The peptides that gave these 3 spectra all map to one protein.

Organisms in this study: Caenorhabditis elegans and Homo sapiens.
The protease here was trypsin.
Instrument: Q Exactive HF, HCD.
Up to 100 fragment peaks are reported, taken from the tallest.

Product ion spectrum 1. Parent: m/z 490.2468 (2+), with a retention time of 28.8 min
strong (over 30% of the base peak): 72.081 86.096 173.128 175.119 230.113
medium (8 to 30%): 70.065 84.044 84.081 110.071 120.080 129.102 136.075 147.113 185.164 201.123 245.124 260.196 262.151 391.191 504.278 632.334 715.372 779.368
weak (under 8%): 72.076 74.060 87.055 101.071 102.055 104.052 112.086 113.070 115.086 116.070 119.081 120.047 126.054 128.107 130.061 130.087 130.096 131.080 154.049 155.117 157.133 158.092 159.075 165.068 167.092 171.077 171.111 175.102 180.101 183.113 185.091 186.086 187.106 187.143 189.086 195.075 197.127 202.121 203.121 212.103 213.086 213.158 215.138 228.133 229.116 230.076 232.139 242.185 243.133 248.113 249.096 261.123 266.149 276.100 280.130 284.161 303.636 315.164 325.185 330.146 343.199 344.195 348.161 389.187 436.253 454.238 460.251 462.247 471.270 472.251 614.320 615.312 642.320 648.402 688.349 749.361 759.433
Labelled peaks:
175.119 y1
262.151 y2
391.191 y3
504.278 y4
632.334 y5
779.368 y6
201.123 b2
348.161 b3
158.092 y1-NH3
245.124 y2-NH3
614.320 y5-H2O
615.312 y5-NH3
715.372 y6-CH4SO
183.113 b2-H2O
284.161 b3-CH4SO
330.146 b3-H2O
173.128 a2
215.138 LE-CO internal
243.133 LE internal
276.100 M[Oxidation]Q internal
389.187 LM[Oxidation]Q internal
84.044 imm(E-H2O)
86.096 imm(L/I)
101.071 imm(Q)
102.055 imm(E)
104.052 imm(M)
112.086 imm(R-NH3)
First choice: SLM[Oxidation]QLESR (firm, 99%)

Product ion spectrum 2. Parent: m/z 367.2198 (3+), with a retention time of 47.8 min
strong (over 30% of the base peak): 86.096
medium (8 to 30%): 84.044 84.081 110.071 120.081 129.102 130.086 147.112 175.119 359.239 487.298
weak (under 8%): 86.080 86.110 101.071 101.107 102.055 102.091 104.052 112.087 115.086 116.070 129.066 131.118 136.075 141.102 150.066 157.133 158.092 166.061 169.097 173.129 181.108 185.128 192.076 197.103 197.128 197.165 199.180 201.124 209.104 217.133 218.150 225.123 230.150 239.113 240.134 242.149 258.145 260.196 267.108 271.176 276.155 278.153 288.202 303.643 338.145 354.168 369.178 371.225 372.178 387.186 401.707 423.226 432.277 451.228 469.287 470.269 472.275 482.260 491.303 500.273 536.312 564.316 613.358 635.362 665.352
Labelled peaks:
175.119 y1
288.202 y2
359.239 y3
487.298 y4
258.145 b2
387.186 b3
500.273 b4
613.358 b5
158.092 y1-NH3
271.176 y2-NH3
469.287 y4-H2O
470.269 y4-NH3
240.134 b2-H2O
369.178 b3-H2O
482.260 b4-H2O
101.107 a1
230.150 a2
472.275 a4
157.133 AL-CO internal
185.128 AL internal
242.149 LQ internal
354.168 EEL-H2O internal
372.178 EEL internal
84.044 imm(E-H2O)
84.081 imm(K-NH3)
86.096 imm(L/I)
101.071 imm(Q)
102.055 imm(E)
112.087 imm(R-NH3)
First choice: KEELLQALR (firm, 99%)

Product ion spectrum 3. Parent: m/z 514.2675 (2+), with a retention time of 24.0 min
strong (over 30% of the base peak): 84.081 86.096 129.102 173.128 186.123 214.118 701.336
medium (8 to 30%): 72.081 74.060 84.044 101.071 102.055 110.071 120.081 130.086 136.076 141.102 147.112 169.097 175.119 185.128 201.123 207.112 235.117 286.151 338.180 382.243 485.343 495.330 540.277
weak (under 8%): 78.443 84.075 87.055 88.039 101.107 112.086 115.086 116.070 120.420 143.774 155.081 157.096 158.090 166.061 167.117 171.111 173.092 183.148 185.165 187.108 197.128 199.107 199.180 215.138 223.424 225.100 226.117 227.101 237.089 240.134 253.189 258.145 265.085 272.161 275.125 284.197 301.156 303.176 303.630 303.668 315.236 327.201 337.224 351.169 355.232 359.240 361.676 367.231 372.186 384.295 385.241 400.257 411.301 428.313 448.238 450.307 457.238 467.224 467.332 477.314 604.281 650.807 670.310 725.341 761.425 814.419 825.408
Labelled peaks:
175.119 y1
338.180 y2
467.224 y3
604.281 y4
701.336 y5
351.169 y5++
814.419 y6
214.118 b2
327.201 b3
158.090 y1-NH3
448.238 y7-H2O++
87.055 a1
186.123 a2
72.081 imm(V)
84.044 imm(E-H2O)
86.096 imm(L/I)
102.055 imm(E)
110.071 imm(H)
112.086 imm(R-NH3)
136.076 imm(Y)
First choice: NVIPHEYR (firm, 99%)

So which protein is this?
Exonuclease 3'-5' domain-containing protein 2 (EXD2, Q9NVH0, Homo sapiens).

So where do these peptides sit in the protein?
NVIPHEYR (433-440), KEELLQALR (520-528), SLMQLESR (574-581).

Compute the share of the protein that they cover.
Coverage 4% (25/621 residues).